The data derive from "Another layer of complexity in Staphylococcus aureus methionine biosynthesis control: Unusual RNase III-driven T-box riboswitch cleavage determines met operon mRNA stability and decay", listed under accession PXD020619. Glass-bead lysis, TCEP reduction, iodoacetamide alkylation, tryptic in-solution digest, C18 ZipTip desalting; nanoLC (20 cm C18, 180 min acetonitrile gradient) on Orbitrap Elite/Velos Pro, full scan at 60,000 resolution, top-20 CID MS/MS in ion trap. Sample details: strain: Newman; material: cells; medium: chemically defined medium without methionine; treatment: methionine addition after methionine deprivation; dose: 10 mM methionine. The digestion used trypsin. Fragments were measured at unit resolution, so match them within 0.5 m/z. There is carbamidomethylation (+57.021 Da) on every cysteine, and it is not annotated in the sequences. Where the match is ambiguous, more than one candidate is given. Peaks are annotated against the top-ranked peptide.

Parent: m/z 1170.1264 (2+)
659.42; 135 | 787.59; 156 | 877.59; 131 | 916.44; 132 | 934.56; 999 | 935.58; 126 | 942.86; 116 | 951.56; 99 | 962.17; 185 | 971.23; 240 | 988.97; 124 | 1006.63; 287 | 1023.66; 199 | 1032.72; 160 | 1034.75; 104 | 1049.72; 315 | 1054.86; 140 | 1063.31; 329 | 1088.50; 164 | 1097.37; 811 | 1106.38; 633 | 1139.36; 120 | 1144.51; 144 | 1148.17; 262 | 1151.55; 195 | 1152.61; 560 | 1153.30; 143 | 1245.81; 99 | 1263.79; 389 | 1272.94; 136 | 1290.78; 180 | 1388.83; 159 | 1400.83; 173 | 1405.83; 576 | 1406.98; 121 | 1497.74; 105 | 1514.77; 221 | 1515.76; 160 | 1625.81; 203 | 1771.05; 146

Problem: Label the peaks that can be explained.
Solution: y5 659.42; y6 +Q 787.59; y7 +F 934.56; y8 +D 1049.72; y10 +TL 1263.79; y11 +H 1400.83; y12 +N 1514.77; y14 +QQ 1771.05; y15++ +L 942.86; y16++ +G 971.23; y17++ +A 1006.63; y18++ +L 1063.31; b12 1290.78; b13 +D 1405.83; b19++ 1097.37; y10-H2O 1245.81; y12-NH3 1497.74; y13-NH3 1625.81; y16-H2O++ 962.17; b13-NH3 1388.83; y7 13C 935.58; b13 13C 1406.98; y12 13C 1515.76

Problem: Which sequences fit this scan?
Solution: TLLAGLQQNHTLDFQEQVRK
Est. probability: 99%

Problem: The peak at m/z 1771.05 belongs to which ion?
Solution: The ion at m/z 1771.05 is y14, corresponding to the last 14 residues (QQNHTLDFQEQVRK), charge 1+.

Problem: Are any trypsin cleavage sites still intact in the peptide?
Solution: 1: after R19.

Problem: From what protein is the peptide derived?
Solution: Uncharacterized protein SAV0968 (SAV0968, Q99VC2), residues 43 to 62.

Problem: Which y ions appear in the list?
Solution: y5, y6, y7, y8, y10, y11, y12, y14, y15, y16, y17 and y18.